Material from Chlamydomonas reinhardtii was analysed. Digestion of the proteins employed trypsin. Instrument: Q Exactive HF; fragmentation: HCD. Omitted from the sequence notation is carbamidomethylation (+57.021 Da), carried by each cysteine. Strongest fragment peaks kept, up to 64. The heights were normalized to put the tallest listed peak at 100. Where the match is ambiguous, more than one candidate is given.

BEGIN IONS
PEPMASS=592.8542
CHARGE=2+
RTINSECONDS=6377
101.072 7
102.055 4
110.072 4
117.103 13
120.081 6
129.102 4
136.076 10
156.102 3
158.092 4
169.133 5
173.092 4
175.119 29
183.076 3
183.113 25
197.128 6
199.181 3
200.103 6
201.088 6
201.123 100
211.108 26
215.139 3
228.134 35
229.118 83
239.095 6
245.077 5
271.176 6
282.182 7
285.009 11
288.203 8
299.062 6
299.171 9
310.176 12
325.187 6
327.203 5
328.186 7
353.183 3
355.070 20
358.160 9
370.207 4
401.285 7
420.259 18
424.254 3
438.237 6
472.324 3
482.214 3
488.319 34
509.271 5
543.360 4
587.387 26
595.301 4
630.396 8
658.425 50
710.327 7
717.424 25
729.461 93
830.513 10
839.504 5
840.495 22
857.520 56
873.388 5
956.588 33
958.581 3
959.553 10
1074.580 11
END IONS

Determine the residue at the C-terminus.
R = arginine.

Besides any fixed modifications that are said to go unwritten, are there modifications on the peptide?
None to report.

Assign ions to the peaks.
y1 +R = 175.119, y2 +I = 288.203, y3 +L = 401.285, y4 +S = 488.319, y5 +V = 587.387, y6 +A = 658.425, y7 +A = 729.461, y8 +Q = 857.520, y9 +V = 956.588, b2 +EV = 229.118, b3 +V = 328.186, y1-NH3 = 158.092, y2-NH3 = 271.176, y8-H2O = 839.504, y8-NH3 = 840.495, y8-H2O²⁺ = 420.259, b2-H2O = 211.108, b3-H2O = 310.176, b4-H2O = 438.237, b5-H2O = 509.271, a1 = 102.055, a2 = 201.123, QA internal = 200.103, VQ internal = 228.134, VQA internal = 299.171, VVQ internal = 327.203, VQAA internal = 370.207, Imm-Q = 101.072

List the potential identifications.
1. EVVQAAVSLIR (prob. 99%)

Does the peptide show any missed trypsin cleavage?
None.

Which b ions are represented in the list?
b2 and b3.

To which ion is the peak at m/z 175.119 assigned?
What appears at m/z 175.119 is y1, namely the last residue (R), charge 1+.